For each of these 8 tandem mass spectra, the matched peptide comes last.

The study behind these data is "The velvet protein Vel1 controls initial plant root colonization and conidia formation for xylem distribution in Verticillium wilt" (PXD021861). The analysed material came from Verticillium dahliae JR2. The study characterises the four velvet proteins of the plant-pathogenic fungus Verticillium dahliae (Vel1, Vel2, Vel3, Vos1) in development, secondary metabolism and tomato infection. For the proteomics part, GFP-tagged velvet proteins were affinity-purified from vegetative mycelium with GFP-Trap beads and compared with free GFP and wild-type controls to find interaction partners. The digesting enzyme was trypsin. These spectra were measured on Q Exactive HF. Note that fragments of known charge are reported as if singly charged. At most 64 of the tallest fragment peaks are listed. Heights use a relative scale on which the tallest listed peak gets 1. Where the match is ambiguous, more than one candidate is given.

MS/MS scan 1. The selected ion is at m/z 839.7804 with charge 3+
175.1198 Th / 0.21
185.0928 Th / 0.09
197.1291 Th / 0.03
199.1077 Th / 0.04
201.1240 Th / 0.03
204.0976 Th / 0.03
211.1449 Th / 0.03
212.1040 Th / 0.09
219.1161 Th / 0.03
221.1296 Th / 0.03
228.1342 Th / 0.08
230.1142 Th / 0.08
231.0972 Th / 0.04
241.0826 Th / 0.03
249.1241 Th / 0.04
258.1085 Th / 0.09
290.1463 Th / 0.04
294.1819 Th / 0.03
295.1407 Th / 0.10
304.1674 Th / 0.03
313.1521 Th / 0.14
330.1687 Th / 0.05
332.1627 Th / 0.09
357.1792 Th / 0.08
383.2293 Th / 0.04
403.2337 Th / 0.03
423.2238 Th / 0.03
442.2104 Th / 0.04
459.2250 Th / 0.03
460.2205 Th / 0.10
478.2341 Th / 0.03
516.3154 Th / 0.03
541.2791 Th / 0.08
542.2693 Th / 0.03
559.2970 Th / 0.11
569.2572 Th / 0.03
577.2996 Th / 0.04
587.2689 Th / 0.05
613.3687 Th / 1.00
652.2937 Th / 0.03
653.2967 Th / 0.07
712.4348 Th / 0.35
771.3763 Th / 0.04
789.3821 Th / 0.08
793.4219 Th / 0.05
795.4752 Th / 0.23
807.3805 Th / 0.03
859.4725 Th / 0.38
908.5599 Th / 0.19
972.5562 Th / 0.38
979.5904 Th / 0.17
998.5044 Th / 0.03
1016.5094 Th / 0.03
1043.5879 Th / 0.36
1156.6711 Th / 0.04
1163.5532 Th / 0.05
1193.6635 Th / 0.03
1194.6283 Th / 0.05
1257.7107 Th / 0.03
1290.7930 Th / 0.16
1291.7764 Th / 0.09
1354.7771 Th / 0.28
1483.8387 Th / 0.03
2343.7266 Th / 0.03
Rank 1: GATTFVTEVQEPTLALM[Oxidation]VPLLDR
Probability correct: 99%
Fragment ions: y1 175.1198, y2 290.1463, y3 403.2337, y4 516.3154, y5 613.3687, y6 712.4348, y7 859.4725, y8 972.5562, y9 1043.5879, y10 1156.6711, y11 1257.7107, y12 1354.7771, y13 1483.8387, b3 230.1142, b5 478.2341, b6 577.2996, b8 807.3805, b11 1163.5532, y7-CH4SO 795.4752, y8-CH4SO 908.5599, y9-CH4SO 979.5904, b3-H2O 212.1040, b4-H2O 313.1521, b5-H2O 460.2205, b6-H2O 559.2970, b8-H2O 789.3821, b10-H2O 1016.5094, internal-VP 197.1291, internal-PT 199.1077, internal-VT 201.1240, internal-PL 211.1449, internal-TF-CO 221.1296, internal-VQ 228.1342, internal-TE 231.0972, internal-TF 249.1241, internal-QE 258.1085, internal-VTE 330.1687, internal-ALM[Oxidation] 332.1627, internal-EVQ 357.1792, internal-PTLA 383.2293

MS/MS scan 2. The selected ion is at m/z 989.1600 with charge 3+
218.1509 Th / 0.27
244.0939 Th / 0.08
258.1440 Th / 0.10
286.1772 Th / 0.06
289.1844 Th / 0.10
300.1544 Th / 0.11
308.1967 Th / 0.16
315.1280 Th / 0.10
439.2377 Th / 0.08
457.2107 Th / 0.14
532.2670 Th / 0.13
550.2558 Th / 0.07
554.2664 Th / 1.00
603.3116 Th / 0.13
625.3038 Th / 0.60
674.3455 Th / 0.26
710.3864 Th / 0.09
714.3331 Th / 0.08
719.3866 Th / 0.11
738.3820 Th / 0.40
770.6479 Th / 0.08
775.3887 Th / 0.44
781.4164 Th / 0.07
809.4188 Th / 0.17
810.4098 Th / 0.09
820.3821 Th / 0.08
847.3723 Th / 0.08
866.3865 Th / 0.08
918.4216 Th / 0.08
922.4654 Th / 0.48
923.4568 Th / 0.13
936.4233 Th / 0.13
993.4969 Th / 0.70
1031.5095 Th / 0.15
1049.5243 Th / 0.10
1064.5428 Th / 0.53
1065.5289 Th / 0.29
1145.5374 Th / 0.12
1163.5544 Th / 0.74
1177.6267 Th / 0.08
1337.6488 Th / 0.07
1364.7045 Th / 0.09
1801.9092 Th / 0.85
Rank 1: SLGLESYDALNPPLMDAIAAFTAANEAKA via the M+1 peak
Probability correct: 99%
Fragment ions: y2 218.1509, y3 289.1844, y5 532.2670, y6 603.3116, y7 674.3455, y8 775.3887, y9 922.4654, y10 993.4969, y11 1064.5428, y12 1177.6267, y18 1801.9092, b3 258.1440, b9 936.4233, b10 1049.5243, b11 1163.5544, b8-H2O 847.3723, b9-H2O 918.4216, b10-H2O 1031.5095, b11-H2O 1145.5374, internal-NE 244.0939, internal-GLE 300.1544, internal-PPL 308.1967, internal-ANE 315.1280, internal-PPLM 439.2377, internal-PLMD 457.2107, internal-PPLMD 554.2664, internal-PPLMDA 625.3038

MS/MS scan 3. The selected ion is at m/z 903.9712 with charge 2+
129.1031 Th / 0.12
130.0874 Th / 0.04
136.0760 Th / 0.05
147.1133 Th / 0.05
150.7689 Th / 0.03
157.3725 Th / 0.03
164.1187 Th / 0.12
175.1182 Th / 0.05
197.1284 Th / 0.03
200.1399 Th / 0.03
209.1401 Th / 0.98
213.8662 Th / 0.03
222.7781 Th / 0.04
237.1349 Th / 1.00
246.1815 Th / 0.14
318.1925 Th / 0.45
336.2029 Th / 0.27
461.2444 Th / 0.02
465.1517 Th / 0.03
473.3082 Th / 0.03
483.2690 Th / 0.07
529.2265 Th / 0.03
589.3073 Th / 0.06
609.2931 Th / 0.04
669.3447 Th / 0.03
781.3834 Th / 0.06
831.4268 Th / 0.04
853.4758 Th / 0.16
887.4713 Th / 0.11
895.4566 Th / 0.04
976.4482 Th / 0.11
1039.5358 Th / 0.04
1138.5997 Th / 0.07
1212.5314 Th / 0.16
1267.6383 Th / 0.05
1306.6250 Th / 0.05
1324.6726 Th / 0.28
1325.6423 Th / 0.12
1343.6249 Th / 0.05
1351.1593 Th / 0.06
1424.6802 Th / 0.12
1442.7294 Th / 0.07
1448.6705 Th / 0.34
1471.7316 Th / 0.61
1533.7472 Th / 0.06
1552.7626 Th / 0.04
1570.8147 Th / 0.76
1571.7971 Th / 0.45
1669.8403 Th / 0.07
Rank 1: HVVFGEVADASSLNIVK with a sodium ion in place of a proton (+21.982 Da); the site is not settled
Probability correct: 90%
Fragment ions: y1 147.1133, y2 246.1815, y4 473.3082, y10 1039.5358, y11 1138.5997, y12 1267.6383, y13 1324.6726, y14 1471.7316, y15 1570.8147, b2 237.1349, b3 336.2029, b4 483.2690, b6 669.3447, b9 976.4482, b14 1448.6705, b15²⁺ 781.3834, y1-H2O 129.1031, y1-NH3 130.0874, b3-H2O 318.1925, a2 209.1401, precursor-NH3²⁺ 895.4566

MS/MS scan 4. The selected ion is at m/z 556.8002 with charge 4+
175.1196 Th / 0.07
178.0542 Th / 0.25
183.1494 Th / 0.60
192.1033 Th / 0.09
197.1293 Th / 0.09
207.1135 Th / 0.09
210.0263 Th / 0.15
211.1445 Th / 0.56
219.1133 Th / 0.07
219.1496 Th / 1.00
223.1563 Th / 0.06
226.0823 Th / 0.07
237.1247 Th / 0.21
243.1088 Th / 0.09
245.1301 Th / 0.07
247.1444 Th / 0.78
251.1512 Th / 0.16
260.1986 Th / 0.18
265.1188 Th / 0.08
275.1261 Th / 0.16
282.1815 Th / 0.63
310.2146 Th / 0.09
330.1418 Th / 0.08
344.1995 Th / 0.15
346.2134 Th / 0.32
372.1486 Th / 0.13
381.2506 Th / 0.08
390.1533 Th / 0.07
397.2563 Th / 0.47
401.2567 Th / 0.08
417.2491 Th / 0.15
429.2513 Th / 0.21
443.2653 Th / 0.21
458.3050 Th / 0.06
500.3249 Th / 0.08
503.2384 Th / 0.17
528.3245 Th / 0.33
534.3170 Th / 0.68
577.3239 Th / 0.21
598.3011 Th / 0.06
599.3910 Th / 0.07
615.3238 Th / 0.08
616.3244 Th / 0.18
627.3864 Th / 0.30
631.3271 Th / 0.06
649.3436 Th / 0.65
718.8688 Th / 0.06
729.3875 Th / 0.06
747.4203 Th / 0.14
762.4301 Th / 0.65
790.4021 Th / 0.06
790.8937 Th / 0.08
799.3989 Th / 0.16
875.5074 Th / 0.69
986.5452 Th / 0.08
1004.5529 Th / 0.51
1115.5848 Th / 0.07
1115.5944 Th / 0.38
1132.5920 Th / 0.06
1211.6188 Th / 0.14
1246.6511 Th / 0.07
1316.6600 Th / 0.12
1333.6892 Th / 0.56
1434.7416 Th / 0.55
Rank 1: FVVPLAYTSNQELIDHHLK
Probability correct: 99%
Fragment ions: y2 260.1986, y3 397.2563, y4 534.3170, y5 649.3436, y6 762.4301, y7 875.5074, y8 1004.5529, y10 1246.6511, y11 1333.6892, y12 1434.7416, y13²⁺ 799.3989, b2 247.1444, b3 346.2134, b4 443.2653, b6 627.3864, y5-H2O 631.3271, y7-H2O²⁺ 429.2513, y8-H2O 986.5452, y9-NH3 1115.5848, y10-NH3²⁺ 615.3238, y11-NH3 1316.6600, y13-H2O²⁺ 790.4021, y13-NH3²⁺ 790.8937, a2 219.1496, a6 599.3910, internal-PL-CO 183.1494, internal-VP 197.1293, internal-PL 211.1445, internal-HL-CO 223.1563, internal-YT-CO 237.1247, internal-NQ 243.1088, internal-HL 251.1512, internal-YT 265.1188, internal-HH 275.1261, internal-PLA 282.1815, internal-VPL 310.2146, internal-SNQ 330.1418, internal-VPLA 381.2506, internal-DHH 390.1533, internal-IDHH 503.2384

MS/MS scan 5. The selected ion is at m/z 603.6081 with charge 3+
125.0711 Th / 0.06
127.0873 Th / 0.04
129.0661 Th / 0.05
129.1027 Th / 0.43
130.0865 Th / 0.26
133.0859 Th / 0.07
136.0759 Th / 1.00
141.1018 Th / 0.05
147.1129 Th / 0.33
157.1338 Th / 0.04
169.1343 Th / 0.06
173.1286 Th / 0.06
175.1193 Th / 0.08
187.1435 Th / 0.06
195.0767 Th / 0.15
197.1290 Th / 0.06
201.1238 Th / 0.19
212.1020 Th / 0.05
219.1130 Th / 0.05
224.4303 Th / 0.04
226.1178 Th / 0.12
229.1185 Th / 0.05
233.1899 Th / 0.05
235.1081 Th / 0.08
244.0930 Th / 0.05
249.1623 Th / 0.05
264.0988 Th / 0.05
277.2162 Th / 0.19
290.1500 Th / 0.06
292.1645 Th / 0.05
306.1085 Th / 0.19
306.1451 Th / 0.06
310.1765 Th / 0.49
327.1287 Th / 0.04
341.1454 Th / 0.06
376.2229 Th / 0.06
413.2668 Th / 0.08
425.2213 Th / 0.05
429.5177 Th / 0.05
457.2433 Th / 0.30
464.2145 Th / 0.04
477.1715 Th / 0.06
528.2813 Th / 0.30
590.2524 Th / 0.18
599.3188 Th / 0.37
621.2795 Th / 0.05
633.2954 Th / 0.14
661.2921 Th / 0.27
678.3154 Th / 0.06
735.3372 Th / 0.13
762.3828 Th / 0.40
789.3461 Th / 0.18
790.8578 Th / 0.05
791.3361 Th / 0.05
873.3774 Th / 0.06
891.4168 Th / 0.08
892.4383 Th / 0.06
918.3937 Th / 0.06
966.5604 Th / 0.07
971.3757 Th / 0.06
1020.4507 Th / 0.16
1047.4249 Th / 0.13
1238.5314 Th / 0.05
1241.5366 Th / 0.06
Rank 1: NPQDIAQEEYAAFYK and a sodium ion in place of a proton (+21.982 Da), position not fixed by the fragments
Probability correct: 90%
Fragment ions: y1 147.1129, y2 310.1765, y3 457.2433, y4 528.2813, y5 599.3188, y6 762.3828, y7 891.4168, y12²⁺ 735.3372, b2 212.1020, b4 477.1715, b5 590.2524, b6 661.2921, b7 789.3461, b8 918.3937, b9 1047.4249, y1-H2O 129.1027, y1-NH3 130.0865, y2-H2O 292.1645, y13-NH3²⁺ 790.8578, b2-NH3 195.0767, a6 633.2954, internal-AF 219.1130, internal-PQ 226.1178, internal-YA 235.1081, internal-AAF 290.1500, internal-YAA 306.1451, Y immonium 136.0759

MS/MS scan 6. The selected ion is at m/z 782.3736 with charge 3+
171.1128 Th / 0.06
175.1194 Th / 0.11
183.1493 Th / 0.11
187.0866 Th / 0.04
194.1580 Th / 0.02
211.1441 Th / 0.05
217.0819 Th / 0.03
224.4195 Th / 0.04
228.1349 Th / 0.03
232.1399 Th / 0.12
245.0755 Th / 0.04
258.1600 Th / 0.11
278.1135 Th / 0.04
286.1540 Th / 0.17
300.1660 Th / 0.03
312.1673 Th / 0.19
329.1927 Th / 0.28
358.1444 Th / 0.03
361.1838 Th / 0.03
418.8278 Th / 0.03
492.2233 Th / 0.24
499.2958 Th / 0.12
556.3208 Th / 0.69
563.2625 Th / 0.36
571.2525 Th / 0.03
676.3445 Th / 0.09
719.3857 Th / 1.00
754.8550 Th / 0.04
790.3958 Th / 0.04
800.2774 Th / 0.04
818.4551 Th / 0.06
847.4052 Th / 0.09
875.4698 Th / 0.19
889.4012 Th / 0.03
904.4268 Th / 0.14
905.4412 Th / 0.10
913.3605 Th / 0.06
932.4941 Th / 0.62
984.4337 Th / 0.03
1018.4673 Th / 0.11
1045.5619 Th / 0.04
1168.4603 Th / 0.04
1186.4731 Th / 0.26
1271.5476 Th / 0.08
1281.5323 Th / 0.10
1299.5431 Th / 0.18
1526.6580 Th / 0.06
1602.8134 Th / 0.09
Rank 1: EADTMDHITDGLLGGVYGGLPGR via the M+1 peak
Probability correct: 90%
Fragment ions: y1 175.1194, y2 232.1399, y3 329.1927, y5 499.2958, y6 556.3208, y7 719.3857, y8 818.4551, y9 875.4698, y10 932.4941, y11 1045.5619, b7 800.2774, b8 913.3605, b11 1186.4731, b12 1299.5431, b15 1526.6580, y3-NH3 312.1673, b11-H2O 1168.4603, b12-H2O 1281.5323, a12 1271.5476, internal-GL 171.1128, internal-LP-CO 183.1493, internal-LP 211.1441, internal-DT 217.0819, internal-LGG 228.1349, internal-YGG 278.1135

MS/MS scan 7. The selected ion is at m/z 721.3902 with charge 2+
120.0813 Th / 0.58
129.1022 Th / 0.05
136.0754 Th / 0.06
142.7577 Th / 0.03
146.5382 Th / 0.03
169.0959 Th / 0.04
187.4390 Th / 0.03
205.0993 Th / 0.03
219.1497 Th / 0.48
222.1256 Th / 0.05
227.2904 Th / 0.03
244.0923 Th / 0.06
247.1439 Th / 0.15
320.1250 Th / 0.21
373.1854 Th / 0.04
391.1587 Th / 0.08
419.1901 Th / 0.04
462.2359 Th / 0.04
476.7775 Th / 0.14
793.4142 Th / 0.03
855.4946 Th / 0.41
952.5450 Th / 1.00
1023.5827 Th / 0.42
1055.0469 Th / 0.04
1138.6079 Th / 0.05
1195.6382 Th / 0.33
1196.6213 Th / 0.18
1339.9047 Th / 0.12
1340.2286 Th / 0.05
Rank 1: VFGDAPPEVELIR
Probability correct: 90%
Fragment ions: y7 855.4946, y8 952.5450, y8²⁺ 476.7775, y9 1023.5827, y10 1138.6079, y11 1195.6382, b2 247.1439, b4 419.1901, a2 219.1497, internal-AP 169.0959, internal-GDA 244.0923, internal-FGD 320.1250, internal-FGDA 391.1587, F immonium 120.0813

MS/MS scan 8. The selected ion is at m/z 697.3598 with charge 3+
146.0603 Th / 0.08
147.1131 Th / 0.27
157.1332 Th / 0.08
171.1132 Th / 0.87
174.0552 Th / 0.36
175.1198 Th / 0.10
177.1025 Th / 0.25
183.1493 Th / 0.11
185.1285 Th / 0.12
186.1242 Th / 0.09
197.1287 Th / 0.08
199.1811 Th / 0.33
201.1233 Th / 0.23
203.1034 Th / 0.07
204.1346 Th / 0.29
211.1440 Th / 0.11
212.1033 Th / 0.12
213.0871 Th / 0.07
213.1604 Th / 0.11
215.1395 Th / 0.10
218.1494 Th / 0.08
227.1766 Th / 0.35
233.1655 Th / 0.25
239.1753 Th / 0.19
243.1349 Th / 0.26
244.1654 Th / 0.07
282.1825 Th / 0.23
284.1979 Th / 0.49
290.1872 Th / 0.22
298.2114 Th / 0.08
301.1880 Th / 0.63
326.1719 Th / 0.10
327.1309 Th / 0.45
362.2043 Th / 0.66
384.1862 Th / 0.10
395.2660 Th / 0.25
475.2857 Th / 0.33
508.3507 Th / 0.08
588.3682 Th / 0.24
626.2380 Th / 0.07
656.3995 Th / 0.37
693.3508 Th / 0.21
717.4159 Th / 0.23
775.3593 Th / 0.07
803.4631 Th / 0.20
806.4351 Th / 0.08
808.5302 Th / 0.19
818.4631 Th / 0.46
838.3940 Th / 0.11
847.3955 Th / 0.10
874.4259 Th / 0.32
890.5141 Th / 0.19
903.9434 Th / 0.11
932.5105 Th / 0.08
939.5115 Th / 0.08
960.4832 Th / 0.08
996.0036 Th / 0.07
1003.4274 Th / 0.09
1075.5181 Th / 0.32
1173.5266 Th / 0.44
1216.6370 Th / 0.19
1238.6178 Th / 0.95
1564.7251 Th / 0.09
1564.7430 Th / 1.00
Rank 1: VALLEPNDPSDVTEIIGTGK with a sodium ion in place of a proton (+21.982 Da) (unlocalised)
Probability correct: 90%
Fragment ions: y1 147.1131, y2 204.1346, y4 362.2043, y5 475.2857, y6 588.3682, y7 717.4159, y8 818.4631, y12 1216.6370, y15 1564.7430, y16²⁺ 847.3955, y17²⁺ 903.9434, y18²⁺ 960.4832, y19²⁺ 996.0036, b2 171.1132, b3 284.1979, b8 874.4259, b11 1173.5266, y2-H2O 186.1242, y16-H2O²⁺ 838.3940, internal-AL-CO 157.1332, internal-AL 185.1285, internal-LL-CO 199.1811, internal-VT 201.1233, internal-PN 212.1033, internal-LE-CO 215.1395, internal-LL 227.1766, internal-LE 243.1349, internal-ALL 298.2114